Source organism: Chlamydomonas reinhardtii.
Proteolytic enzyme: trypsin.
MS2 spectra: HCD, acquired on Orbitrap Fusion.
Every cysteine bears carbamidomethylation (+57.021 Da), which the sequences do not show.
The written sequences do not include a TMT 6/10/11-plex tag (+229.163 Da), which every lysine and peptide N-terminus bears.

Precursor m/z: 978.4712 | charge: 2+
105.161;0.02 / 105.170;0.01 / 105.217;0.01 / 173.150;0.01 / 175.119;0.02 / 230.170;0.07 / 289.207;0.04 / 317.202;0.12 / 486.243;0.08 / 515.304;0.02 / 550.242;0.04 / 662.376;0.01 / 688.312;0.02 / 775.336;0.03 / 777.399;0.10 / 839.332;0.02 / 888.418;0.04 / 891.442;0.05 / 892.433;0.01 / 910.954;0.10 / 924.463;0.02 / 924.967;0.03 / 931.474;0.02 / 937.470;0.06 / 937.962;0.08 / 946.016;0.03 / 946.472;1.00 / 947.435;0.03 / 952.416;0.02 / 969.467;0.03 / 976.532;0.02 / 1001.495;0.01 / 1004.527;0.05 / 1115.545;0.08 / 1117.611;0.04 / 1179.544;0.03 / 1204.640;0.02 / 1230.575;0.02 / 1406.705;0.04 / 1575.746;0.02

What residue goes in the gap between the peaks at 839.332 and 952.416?
The residue mass of leucine or isoleucine (L/I) is 113.084, which matches the gap of 113.084.

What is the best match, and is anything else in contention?
* SPTFDNILSSDM(ox)NNR | 0.99

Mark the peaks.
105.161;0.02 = ? / 105.170;0.01 = ? / 105.217;0.01 = ? / 173.150;0.01 = ? / 175.119;0.02 = y1 / 230.170;0.07 = intact tag / 289.207;0.04 = a1 / 317.202;0.12 = b1 / 486.243;0.08 = y4-CH4SO / 515.304;0.02 = b3 / 550.242;0.04 = y4 / 662.376;0.01 = b4 / 688.312;0.02 = ? / 775.336;0.03 = y7-CH4SO / 777.399;0.10 = b5 / 839.332;0.02 = y7 / 888.418;0.04 = y8-CH4SO / 891.442;0.05 = b6 / 892.433;0.01 = ? / 910.954;0.10 = ? / 924.463;0.02 = ? / 924.967;0.03 = ? / 931.474;0.02 = ? / 937.470;0.06 = ? / 937.962;0.08 = ? / 946.016;0.03 = ? / 946.472;1.00 = precursor-CH4SO 2+ / 947.435;0.03 = ? / 952.416;0.02 = y8 / 969.467;0.03 = precursor-H2O 2+ / 976.532;0.02 = a7 / 1001.495;0.01 = ? / 1004.527;0.05 = b7 / 1115.545;0.08 = y10-CH4SO / 1117.611;0.04 = b8 / 1179.544;0.03 = y10 / 1204.640;0.02 = b9 / 1230.575;0.02 = y11-CH4SO / 1406.705;0.04 = b11 / 1575.746;0.02 = y14-CH4SO

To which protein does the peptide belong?
Peptidase M11 gametolysin domain-containing protein (CHLRE_09g396772v5, A0A2K3DEM9), residues 411 to 425.

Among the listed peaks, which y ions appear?
y1, y4, y7, y8 and y10.